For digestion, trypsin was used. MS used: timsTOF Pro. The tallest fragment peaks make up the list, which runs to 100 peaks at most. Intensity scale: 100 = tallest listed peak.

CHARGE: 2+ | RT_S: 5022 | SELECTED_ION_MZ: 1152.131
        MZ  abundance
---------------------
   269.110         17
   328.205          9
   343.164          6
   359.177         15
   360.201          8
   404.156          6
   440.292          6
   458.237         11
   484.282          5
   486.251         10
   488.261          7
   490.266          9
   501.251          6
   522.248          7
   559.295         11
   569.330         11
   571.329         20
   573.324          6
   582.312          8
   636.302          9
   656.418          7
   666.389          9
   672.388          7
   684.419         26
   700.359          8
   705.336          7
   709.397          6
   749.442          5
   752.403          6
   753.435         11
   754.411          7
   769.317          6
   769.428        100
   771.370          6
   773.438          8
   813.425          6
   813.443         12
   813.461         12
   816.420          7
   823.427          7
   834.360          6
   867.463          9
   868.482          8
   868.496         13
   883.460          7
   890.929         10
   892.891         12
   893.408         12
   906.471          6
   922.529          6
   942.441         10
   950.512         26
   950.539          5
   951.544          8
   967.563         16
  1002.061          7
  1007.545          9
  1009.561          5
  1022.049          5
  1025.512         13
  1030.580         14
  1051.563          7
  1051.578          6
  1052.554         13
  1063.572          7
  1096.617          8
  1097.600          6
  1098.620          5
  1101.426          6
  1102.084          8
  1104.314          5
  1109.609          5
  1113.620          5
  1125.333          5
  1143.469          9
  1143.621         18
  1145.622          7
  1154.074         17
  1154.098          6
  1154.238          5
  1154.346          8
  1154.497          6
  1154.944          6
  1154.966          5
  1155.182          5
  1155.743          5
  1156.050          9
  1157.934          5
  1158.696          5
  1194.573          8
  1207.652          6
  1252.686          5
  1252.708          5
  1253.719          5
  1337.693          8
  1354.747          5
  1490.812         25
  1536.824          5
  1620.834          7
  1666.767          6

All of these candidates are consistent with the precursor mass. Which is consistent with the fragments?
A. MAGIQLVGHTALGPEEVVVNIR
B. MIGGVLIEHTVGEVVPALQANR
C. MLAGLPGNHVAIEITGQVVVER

MIGGVLIEHTVGEVVPALQANR, listed as B.

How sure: near certain, 99%
Explained peaks: y(3) = 360.201, y(4) = 488.261, y(6) = 672.388, y(7) = 769.428, y(8) = 868.496, y(9) = 967.563, y(10) = 1096.617, y(12) = 1252.708, y(14) = 1490.812, b(4) = 359.177, b(5) = 458.237, b(6) = 571.329, b(7) = 684.419, b(8) = 813.461, b(9) = 950.512, b(10) = 1051.563, b(12) = 1207.652, y(7)-NH3 = 752.403, y(9)-NH3 = 950.539, b(7)-H2O = 666.389, a(7) = 656.418, precursor-NH3++ = 1143.621, y(12) iso1 = 1253.719